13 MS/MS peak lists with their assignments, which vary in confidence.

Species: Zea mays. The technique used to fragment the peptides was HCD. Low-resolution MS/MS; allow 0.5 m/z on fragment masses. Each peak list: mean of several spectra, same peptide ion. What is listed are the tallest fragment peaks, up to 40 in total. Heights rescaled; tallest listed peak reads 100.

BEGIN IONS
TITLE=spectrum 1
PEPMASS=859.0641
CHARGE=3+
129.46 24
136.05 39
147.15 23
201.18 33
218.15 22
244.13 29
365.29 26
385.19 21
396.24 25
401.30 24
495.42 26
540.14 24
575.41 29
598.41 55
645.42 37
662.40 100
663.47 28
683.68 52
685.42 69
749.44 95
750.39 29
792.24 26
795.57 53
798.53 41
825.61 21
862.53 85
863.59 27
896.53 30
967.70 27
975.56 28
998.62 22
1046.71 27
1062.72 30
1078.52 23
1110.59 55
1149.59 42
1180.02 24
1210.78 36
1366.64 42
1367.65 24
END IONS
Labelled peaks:
- 147.15: y1 +K
- 365.29: y3 +AM[Oxidation]
- 662.40: y6 +PAE
- 749.44: y7 +S
- 862.53: y8 +L
- 975.56: y9 +L
- 1062.72: y10 +S
- 1180.02: y22(2+)
- 218.15: b2 +GC[Carbamidomethyl]
- 1366.64: b13
- 683.68: b13(2+)
- 645.42: y6-NH3
- 136.05: immonium Y
- 663.47: y6+i
- 750.39: y7+i
- 863.59: y8+i
- 1367.65: b13+i
Best hit: GC[Carbamidomethyl]PYC[Carbamidomethyl]SHPPPAAAFSLLSPAEAM[Oxidation]K
Match probability: 90%
Mods: carbamidomethylation on C2, carbamidomethylation on C5 and oxidation on M23 | Share of listed intensity explained: 48%

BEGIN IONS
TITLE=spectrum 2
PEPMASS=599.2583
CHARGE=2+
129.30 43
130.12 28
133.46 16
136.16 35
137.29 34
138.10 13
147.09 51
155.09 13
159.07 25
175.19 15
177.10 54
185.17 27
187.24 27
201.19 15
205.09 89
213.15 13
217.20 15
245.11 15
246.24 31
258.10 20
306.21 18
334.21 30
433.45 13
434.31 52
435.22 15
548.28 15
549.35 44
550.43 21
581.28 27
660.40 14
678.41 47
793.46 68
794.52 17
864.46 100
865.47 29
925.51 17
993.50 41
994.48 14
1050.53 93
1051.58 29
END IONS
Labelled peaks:
- 147.09: y1 +K
- 246.24: y2 +V
- 434.31: y4 +GM
- 549.35: y5 +D
- 678.41: y6 +E
- 793.46: y7 +D
- 864.46: y8 +A
- 993.50: y9 +E
- 1050.53: y10 +G
- 205.09: b2 +FG
- 334.21: b3 +E
- 660.40: y6-H2O
- 187.24: b2-H2O
- 177.10: a2
- 306.21: a3
- 435.22: y4+i
- 550.43: y5+i
- 794.52: y7+i
- 865.47: y8+i
- 994.48: y9+i
- 1051.58: y10+i
Best hit: FGEADEDGMVK
Match probability: 99%
Mods: none | Share of listed intensity explained: 69%

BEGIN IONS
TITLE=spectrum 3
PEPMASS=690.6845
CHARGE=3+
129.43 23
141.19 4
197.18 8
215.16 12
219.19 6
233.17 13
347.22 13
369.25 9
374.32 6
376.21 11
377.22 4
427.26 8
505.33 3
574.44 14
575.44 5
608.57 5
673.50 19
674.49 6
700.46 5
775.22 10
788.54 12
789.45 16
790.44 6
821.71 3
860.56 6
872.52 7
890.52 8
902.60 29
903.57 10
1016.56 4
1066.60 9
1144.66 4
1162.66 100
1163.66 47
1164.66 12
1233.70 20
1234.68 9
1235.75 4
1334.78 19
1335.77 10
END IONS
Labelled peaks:
- 374.32: y3 +VKK
- 574.44: y5 +EA
- 673.50: y6 +V
- 788.54: y7 +D
- 902.60: y8 +N
- 1162.66: y10 +PY
- 1233.70: y11 +A
- 1334.78: y12 +T
- 775.22: y14(2+) +TL
- 197.18: b4(2+)
- 1144.66: y10-H2O
- 376.21: b4-NH3
- 890.52: b9-H2O
- 377.22: b4-NH3+i
- 575.44: y5+i
- 674.49: y6+i
- 903.57: y8+i
- 1163.66: y10+i
- 1234.68: y11+i
- 1335.77: y12+i
Best hit: GATYETLTAPYNDVEAVKK
Match probability: 99%
Mods: none | Share of listed intensity explained: 68%

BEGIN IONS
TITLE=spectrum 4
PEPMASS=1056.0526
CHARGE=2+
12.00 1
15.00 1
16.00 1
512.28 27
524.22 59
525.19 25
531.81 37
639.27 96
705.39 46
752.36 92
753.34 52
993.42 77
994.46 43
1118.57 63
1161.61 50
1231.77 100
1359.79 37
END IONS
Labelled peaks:
- 1118.57: y10
- 1231.77: y11 +L
- 1359.79: y12 +Q
- 524.22: b6
- 639.27: b7 +D
- 752.36: b8 +L
- 993.42: b10 +QL
- 705.39: b14(2+)
- 1161.61: b12-H2O
- 525.19: b6+i
- 753.34: b8+i
- 994.46: b10+i
Best hit: GNAGSHDLQLSVETLESLIK
Match probability: 90%
Mods: none | Share of listed intensity explained: 92%

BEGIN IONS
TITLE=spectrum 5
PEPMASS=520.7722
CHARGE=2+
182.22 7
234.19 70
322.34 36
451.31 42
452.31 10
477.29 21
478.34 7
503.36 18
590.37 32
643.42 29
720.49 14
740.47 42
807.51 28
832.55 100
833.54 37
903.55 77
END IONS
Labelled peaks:
- 234.19: y2 +SK
- 477.29: y4 +NE
- 590.37: y5 +L
- 832.55: y7 +IE
- 903.55: y8 +A
- 322.34: b3 +HAI
- 451.31: b4 +E
- 807.51: b7 +LNE
- 478.34: y4+i
- 833.54: y7+i
Best hit: HAIELNESK
Match probability: 99%
Mods: none | Share of listed intensity explained: 79%

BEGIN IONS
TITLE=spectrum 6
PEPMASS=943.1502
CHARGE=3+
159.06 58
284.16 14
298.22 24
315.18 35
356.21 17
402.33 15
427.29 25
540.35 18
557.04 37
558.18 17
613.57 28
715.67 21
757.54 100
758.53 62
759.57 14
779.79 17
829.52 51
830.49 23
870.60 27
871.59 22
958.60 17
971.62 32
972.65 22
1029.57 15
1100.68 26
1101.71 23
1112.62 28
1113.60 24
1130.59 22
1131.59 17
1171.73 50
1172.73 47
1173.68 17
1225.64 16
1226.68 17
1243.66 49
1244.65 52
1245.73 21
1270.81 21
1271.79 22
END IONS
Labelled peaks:
- 402.33: y4
- 757.54: y7 +PEE
- 870.60: y8 +L
- 971.62: y9 +T
- 1100.68: y10 +E
- 1171.73: y11 +A
- 1270.81: y12 +V
- 829.52: b9
- 958.60: b10 +E
- 1029.57: b11 +A
- 1130.59: b12 +T
- 1243.66: b13 +I
- 715.67: b14(2+) +W
- 779.79: b15(2+) +Q
- 540.35: b6-H2O
- 1112.62: b12-H2O
- 1226.68: b13-NH3
- 613.57: b13-H2O(2+)
- 159.06: immonium W
- 758.53: y7+i
- 830.49: b9+i
- 972.65: y9+i
- 1101.71: y10+i
- 1131.59: b12+i
- 1172.73: y11+i
Best hit: KGADSVDGVEATIWQVAETLPEEALAK
Match probability: 99%
Mods: none | Share of listed intensity explained: 69%

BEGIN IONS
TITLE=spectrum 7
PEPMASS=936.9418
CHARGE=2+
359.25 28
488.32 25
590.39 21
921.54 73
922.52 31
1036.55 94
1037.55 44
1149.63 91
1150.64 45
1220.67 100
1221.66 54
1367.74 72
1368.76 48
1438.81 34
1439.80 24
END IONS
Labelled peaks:
- 590.39: y5
- 921.54: y8 +TET
- 1036.55: y9 +D
- 1149.63: y10 +L
- 1220.67: y11 +A
- 1367.74: y12 +F
- 1438.81: y13 +A
- 488.32: b5-H2O
- 922.52: y8+i
- 1037.55: y9+i
- 1150.64: y10+i
- 1221.66: y11+i
- 1368.76: y12+i
- 1439.80: y13+i
Best hit: FSAEAFALDTETGAWTR
Match probability: 90%
Mods: none | Share of listed intensity explained: 96%

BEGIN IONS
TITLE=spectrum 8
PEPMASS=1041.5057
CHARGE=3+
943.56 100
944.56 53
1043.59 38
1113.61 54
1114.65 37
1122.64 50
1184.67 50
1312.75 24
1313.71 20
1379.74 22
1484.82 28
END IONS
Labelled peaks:
- 943.56: y9
- 1113.61: y11 +AV
- 1184.67: y12 +A
- 1312.75: y14 +GA
- 1122.64: b11
- 1484.82: y16 or y30(2+)
- 944.56: y9+i
- 1114.65: y11+i
- 1313.71: y14+i
Best hit: GPSESHLDSLVGQALFGDGAAAVVVGADPDDR
Match probability: 60%

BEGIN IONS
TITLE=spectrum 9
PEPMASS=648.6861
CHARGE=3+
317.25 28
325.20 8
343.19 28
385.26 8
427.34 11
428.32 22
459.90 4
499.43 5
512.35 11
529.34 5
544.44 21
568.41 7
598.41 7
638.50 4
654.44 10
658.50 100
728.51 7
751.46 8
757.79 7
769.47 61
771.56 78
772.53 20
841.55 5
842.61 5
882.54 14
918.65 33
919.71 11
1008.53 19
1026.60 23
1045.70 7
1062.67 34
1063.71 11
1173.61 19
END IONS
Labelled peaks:
- 317.25: y3 +LGK
- 544.44: y5 +NL
- 658.50: y6 +N
- 771.56: y7 +I
- 918.65: y8 +F
- 459.90: y8(2+)
- 1062.67: y10 +GS
- 428.32: b4
- 654.44: b6 +PE
- 769.47: b7 +D
- 385.26: b7(2+)
- 882.54: b8 +L
- 1026.60: b10 +GS
- 1173.61: b11 +F
- 757.79: b14(2+) +INN
- 1045.70: y10-NH3
- 751.46: b7-H2O
- 1008.53: b10-H2O
- 772.53: y7+i
- 919.71: y8+i
- 1063.71: y10+i
Best hit: IKGEPEDLGSFINNLLGK
Match probability: 99%
Mods: none | Share of listed intensity explained: 84%

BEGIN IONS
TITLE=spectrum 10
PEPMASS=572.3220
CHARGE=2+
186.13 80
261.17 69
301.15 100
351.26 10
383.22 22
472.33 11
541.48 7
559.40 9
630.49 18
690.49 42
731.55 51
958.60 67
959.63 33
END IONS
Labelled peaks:
- 261.17: y2 +NK
- 958.60: y9
- 186.13: b2 +GQ
- 301.15: b3 +D
- 541.48: y5-NH3
- 959.63: y9+i
Best hit: GQDITAIALNK
Match probability: 90%
Mods: none | Share of listed intensity explained: 69%

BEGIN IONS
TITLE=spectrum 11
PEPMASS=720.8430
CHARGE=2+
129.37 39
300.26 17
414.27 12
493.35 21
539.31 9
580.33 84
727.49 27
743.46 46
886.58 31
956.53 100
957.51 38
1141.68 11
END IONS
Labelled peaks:
- 493.35: y5
- 580.33: y6 +S
- 727.49: y7 +F
- 956.53: y10 +AGT
- 1141.68: y12 +NA
- 300.26: b3 +LAD
- 414.27: b4 +N
- 539.31: b6-NH3
- 957.51: y10+i
Best hit: LADNAAGTFSGMSAK
Match probability: 90%
Mods: none | Share of listed intensity explained: 73%

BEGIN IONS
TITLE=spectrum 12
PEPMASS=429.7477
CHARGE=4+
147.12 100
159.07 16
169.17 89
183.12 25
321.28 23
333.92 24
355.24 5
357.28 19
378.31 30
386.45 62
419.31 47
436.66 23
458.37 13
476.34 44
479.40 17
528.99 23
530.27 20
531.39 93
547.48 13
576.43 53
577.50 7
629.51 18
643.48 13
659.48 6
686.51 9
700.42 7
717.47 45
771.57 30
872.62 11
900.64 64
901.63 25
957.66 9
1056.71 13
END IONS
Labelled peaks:
- 147.12: y1 +K
- 531.39: y5
- 717.47: y7 +GE
- 530.27: y15(3+)
- 476.34: b4
- 771.57: b7 +VPV
- 386.45: b7(2+)
- 900.64: b8 +E
- 333.92: b9(3+) +V
- 1056.71: b10 +G
- 528.99: b10(2+)
- 643.48: y6-NH3
- 700.42: y7-NH3
- 321.28: b3-H2O
- 458.37: b4-H2O
- 547.48: a5
- 872.62: a8
- 901.63: b8+i
Best hit: KPIHVPVEVGEIN[Deamidated]GVK
Match probability: 99%
Mods: deamidation on N13 | Share of listed intensity explained: 63%

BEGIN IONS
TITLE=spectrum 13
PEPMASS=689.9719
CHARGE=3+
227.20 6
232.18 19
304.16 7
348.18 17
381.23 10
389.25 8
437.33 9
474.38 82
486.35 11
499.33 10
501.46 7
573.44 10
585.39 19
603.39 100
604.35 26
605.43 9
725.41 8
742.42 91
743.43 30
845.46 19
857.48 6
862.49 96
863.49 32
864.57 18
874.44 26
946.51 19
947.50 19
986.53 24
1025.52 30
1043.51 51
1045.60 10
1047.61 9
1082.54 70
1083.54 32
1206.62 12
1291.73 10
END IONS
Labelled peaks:
- 474.38: y4
- 603.39: y5 +E
- 862.49: y7 +C[Carbamidomethyl]V
- 1025.52: y8 +Y
- 1082.54: y9 +G
- 742.42: b6
- 437.33: b7(2+) +M
- 986.53: b8 +L
- 1043.51: b9 +G
- 1206.62: b10 +Y
- 725.41: b6-NH3
- 874.44: b15-H2O(2+)
- 486.35: a4
- 585.39: y5-H2O or a5
- 845.46: y7-NH3 or a7
- 604.35: y5+i
- 743.43: b6+i
- 863.49: y7+i
- 1083.54: y9+i
Best hit: HDNFVEMLGYC[Carbamidomethyl]VEGNQR
Match probability: 99%
Mods: carbamidomethylation on C11 | Share of listed intensity explained: 80%